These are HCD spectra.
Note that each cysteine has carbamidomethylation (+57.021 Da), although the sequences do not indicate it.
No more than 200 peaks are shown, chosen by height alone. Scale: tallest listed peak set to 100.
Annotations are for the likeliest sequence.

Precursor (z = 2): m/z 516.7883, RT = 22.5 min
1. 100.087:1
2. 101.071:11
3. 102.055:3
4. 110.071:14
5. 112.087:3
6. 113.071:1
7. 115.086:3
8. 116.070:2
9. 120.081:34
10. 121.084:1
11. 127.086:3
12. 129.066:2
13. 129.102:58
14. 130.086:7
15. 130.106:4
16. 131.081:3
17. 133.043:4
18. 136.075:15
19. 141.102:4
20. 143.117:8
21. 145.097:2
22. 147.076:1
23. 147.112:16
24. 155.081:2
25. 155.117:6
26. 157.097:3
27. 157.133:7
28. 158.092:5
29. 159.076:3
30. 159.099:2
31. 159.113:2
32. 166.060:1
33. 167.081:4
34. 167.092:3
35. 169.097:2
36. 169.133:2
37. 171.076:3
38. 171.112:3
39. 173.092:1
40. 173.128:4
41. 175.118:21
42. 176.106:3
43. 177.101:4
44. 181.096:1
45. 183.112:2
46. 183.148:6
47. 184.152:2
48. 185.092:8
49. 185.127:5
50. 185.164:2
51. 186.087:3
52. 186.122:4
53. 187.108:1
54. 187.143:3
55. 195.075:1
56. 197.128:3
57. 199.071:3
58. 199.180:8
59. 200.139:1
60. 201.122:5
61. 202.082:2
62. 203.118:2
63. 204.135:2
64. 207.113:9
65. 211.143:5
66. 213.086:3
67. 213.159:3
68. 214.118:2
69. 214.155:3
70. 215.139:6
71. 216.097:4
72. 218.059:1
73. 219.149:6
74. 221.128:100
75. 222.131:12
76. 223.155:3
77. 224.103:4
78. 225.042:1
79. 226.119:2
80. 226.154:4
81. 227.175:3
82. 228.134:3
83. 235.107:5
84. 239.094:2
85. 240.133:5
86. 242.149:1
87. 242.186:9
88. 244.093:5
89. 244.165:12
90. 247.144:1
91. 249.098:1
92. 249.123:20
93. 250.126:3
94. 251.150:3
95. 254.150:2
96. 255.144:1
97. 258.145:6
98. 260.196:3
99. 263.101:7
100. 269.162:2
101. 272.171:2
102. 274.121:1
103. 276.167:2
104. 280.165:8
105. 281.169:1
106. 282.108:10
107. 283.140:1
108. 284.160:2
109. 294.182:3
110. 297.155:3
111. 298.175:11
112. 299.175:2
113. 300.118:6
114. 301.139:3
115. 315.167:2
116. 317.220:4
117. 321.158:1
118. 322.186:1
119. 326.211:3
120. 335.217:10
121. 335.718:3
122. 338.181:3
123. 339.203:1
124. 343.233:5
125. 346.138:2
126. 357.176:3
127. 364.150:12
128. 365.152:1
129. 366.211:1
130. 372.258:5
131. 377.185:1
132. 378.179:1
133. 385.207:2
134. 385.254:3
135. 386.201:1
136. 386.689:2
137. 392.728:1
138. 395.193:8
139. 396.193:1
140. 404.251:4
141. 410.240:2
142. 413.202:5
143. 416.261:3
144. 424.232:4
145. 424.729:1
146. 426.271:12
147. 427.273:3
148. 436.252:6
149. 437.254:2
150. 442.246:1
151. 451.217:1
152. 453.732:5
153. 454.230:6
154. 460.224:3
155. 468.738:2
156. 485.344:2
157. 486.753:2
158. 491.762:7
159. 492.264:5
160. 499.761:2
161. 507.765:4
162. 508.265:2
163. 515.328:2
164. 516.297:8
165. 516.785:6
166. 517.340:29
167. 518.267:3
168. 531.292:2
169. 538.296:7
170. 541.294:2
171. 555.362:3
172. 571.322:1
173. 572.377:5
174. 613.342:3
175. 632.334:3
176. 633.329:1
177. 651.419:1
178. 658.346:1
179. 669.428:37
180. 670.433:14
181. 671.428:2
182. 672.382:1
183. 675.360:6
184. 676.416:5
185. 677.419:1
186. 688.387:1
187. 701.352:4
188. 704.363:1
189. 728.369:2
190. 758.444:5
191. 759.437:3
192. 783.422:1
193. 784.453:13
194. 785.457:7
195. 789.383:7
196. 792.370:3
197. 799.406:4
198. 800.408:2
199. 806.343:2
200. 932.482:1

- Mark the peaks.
  120.081  F immonium
121.084  F immonium M+1
129.102  y1-H2O
130.086  y1-NH3
130.106  y1-H2O M+1
147.112  y1
221.128  a2
222.131  a2 M+1
226.154  y2-H2O
244.165  y2
249.123  b2
250.126  b2 M+1
280.165  internal-PSL-H2O
281.169  internal-PSL-H2O M+1
282.108  internal-DPS-H2O
298.175  internal-PSL
300.118  internal-DPS
326.211  y6-H2O++
335.217  y6++
335.718  y6++ M+1
346.138  b3-H2O
364.150  b3
365.152  b3 M+1
372.258  y3
386.201  b7-H2O++
392.728  y7++
413.202  internal-DPSL
426.271  internal-PSLK
427.273  internal-PSLK M+1
485.344  y4
516.785  parent++
572.377  y5
651.419  y6-H2O
669.428  y6
670.433  y6 M+1
784.453  y7
785.457  y7 M+1

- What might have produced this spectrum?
  #1 TFDPSLKPK | 99%

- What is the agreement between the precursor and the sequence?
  -3.0 ppm, based on a calculated m/z of 516.7898.